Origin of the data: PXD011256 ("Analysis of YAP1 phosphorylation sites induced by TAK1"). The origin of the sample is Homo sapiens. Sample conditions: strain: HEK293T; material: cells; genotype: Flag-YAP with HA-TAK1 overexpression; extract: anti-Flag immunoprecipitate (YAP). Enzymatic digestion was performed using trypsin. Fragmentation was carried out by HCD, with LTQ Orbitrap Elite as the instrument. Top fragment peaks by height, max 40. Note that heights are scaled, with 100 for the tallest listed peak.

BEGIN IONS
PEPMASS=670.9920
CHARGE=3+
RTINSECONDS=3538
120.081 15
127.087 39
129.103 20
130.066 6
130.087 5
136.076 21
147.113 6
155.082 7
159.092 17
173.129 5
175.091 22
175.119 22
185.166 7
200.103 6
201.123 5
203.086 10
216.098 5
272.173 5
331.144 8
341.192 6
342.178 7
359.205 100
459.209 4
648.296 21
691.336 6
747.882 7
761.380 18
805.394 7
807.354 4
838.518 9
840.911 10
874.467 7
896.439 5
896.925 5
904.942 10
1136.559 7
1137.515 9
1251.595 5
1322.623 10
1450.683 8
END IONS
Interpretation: not identified
Precursor neutral mass: 2009.954 Da